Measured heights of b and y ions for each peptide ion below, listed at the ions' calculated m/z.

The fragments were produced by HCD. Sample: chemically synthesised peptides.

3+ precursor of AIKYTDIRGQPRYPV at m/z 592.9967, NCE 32
185.13	5	b2
215.14	5	y2
313.22	2	b3
378.20	1	y3
476.29	4	b4
486.77	1	y8^2
543.31	100	y9^2
600.83	4	y10^2
631.36	3	y5
651.35	25	y11^2
692.36	7	b6
732.88	88	y12^2
796.93	79	y13^2
816.44	3	y7
853.47	2	y14^2

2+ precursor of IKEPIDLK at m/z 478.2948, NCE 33
147.11	31	y1
242.19	29	b2
260.20	71	y2
293.18	2	y5^2
371.23	31	b3
375.22	27	y3
421.75	21	y7^2
468.28	3	b4
488.31	7	y4
585.36	100	y5
696.39	60	b6
714.40	54	y6
842.50	24	y7

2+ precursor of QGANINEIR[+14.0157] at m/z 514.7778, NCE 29
186.09	18	b2
189.13	24	y1
257.12	12	b3
302.22	43	y2
371.17	4	b4
431.26	24	y3
545.30	100	y4
658.39	38	y5
772.43	29	y6
843.47	23	y7
900.49	22	y8

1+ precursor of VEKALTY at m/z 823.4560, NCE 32
182.08	2	y1
229.12	16	b2
283.13	10	y2
357.21	22	b3
396.21	2	y3
428.25	100	b4
467.25	2	y4
541.33	43	b5
595.34	23	y5
642.38	26	b6
724.39	4	y6

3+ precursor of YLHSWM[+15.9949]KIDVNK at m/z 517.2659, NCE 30
147.11	22	y1
261.16	22	y2
277.15	17	b2
294.67	2	y5^2
344.17	2	b5^2
358.72	6	y6^2
360.22	26	y3
414.21	30	b3
432.24	6	y7^2
475.25	42	y4
481.73	5	b7^2
501.25	5	b4
525.28	5	y8^2
538.27	5	b8^2
568.79	40	y9^2
588.34	34	y5
595.79	14	b9^2
637.32	100	y10^2
645.32	4	b10^2
687.32	7	b5
693.86	18	y11^2
716.43	20	y6
834.36	10	b6
863.47	7	y7
962.46	1	b7
1049.54	8	y8
1136.58	7	y9

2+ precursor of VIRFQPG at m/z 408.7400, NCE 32
173.09	100	y2
213.16	6	b2
258.67	2	b4^2
369.26	21	b3
516.33	20	b4
604.32	22	y5
644.39	64	b5
717.40	14	y6

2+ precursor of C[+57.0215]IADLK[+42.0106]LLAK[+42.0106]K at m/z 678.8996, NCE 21
147.11	26	y1
274.12	53	b2
317.22	23	y2
345.16	24	b3
388.26	45	y3
460.19	16	b4
501.34	26	y4
542.34	4	y9^2
573.27	15	b5
605.85	1	b10^2
614.42	27	y5
743.38	15	b6
784.53	32	y6
856.46	15	b7
897.61	15	y7
969.54	28	b8
1012.64	36	y8
1040.58	12	b9
1083.68	100	y9
1210.69	20	b10

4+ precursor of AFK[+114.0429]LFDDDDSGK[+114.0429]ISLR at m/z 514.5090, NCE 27
175.12	16	y1
219.11	28	b2
231.13	11	b3^2
244.66	4	y4^2
287.67	3	b4^2
288.20	14	y2
361.21	5	b5^2
365.73	13	y5^2
375.24	100	y3
394.24	13	y6^2
437.76	26	y7^2
461.25	54	b3
488.32	93	y4
494.57	10	y12^3
495.27	19	y8^2
552.79	22	y9^2
574.33	48	b4
610.30	41	y10^2
612.97	34	y14^3
662.00	15	y15^3
667.81	94	y11^2
721.40	17	b5
730.46	17	y5
741.35	50	y12^2
787.48	34	y6
797.89	14	y13^2
874.51	21	y7
989.54	12	y8

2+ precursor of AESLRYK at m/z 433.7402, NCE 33
147.11	13	y1
201.09	21	b2
288.12	3	b3
310.18	5	y2
333.70	12	y5^2
398.22	6	y6^2
466.28	8	y3
557.30	4	b5
579.36	13	y4
666.39	100	y5
720.37	1	b6
795.44	19	y6